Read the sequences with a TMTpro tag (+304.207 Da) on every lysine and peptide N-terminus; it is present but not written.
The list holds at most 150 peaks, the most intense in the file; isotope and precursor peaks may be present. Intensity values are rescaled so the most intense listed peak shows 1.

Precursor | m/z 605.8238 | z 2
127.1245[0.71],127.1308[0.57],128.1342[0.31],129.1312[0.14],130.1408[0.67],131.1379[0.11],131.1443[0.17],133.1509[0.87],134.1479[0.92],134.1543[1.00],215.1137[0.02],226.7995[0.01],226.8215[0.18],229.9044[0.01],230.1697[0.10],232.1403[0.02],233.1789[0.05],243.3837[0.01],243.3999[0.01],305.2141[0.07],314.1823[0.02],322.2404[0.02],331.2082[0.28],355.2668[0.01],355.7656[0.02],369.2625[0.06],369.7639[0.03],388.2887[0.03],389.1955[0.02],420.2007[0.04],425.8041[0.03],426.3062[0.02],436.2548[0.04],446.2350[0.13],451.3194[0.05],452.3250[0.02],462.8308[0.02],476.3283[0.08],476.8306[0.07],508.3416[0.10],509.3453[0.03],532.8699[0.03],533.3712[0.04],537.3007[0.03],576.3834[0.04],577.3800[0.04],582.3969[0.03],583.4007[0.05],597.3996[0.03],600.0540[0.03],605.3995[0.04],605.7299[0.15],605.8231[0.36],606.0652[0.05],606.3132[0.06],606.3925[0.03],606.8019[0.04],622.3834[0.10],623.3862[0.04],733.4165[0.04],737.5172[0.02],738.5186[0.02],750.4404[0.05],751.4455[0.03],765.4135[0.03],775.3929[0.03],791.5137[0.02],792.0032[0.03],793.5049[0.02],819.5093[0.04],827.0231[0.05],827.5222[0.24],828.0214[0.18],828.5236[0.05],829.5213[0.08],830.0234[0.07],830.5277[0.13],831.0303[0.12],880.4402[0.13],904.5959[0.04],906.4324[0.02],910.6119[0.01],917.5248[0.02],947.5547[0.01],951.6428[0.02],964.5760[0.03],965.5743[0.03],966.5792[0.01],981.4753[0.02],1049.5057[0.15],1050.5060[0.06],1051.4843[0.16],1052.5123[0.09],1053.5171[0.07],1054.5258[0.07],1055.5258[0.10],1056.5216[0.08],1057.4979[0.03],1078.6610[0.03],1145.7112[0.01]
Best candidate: MTIDDVGR
Chance of being right: 0.95
Other possibilities: none
PTMs: only the fixed ones | Theoretical neutral mass: 1209.6348 Da | Mass error: -1.5 ppm | Intensity explained: 62% | Cleavages seen: 5 of 7 | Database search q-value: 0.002 | Protein's organism: Bdellovibrio bacteriovorus | Measured neutral mass: 1209.633 Da | Residues whose order the peaks leave open: I3-D4, G7-R8
Peak labels:
232.1403	y2
331.2082	y3
446.2350	y4
775.3929	y7
436.2548	b1
537.3007	b2
765.4135	b4
880.4402	b5
215.1137	y2-NH3
314.1823	y3-NH3
605.8231	p 2+
305.2141	cleaved tag
127.1245	tag reporter
127.1308	tag reporter
128.1342	tag reporter
129.1312	tag reporter
130.1408	tag reporter
131.1379	tag reporter
131.1443	tag reporter
133.1509	tag reporter
134.1479	tag reporter
134.1543	tag reporter
Likely also present: KITLQNGK, 3+, precursor 605.39. Ions: y1 451.3194, y2 508.3416, y3 622.3834, y4 750.4404, b3 951.6428, y6 964.5760

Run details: The sample under study is from Bdellovibrio bacteriovorus HD100. Sample details: strain: HD100 and K-12 MG1655; material: cell pellet; genotype: wild type; medium: Ca/HEPES buffer. Proteins were digested with trypsin. The measurements were made on Orbitrap Fusion Lumos.